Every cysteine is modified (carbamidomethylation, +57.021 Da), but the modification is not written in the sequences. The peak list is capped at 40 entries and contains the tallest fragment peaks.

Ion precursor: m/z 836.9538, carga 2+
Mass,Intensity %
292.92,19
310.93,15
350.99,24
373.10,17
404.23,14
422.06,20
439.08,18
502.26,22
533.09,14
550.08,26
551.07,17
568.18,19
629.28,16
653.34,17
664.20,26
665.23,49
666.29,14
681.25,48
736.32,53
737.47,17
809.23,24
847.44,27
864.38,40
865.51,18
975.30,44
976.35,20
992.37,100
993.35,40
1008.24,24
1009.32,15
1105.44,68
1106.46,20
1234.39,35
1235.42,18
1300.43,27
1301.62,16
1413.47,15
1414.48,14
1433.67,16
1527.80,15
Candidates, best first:
#1 (-17.03)-QKAQEIQQAYELIK, confident, 99%
Elemental formula: C75H121N19O24
Monoisotopic mass: 1671.8832 Da
Explained intensity: 80%
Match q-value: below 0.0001
From protein: Co-chaperone protein DjlA (djlA, Q7AHS5)
Order not shown by the fragments: Q1-K2, I13-K14
Annotated peaks: 292.92 b3-H2O, 310.93 b3, 373.10 y3, 422.06 b4-NH3, 439.08 b4, 502.26 y4, 550.08 b5-H2O, 568.18 b5, 664.20 b6-NH3, 665.23 y5, 666.29 y5+i, 681.25 b6, 736.32 y6, 737.47 y6+i, 809.23 b7, 864.38 y7, 865.51 y7+i, 992.37 y8, 993.35 y8+i, 1008.24 b9, 1009.32 b9+i, 1105.44 y9, 1106.46 y9+i, 1234.39 y10, 1235.42 y10+i, 1300.43 b11, 1301.62 b11+i, 1413.47 b12, 1414.48 b12+i, 1433.67 y12

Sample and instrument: Material from Escherichia coli was analysed. Experimental condition: material: cells. The peptides result from digestion with trypsin. MS instrument: LTQ Orbitrap Elite | fragmentation: CID. Fragment m/z values are accurate only to about 0.5.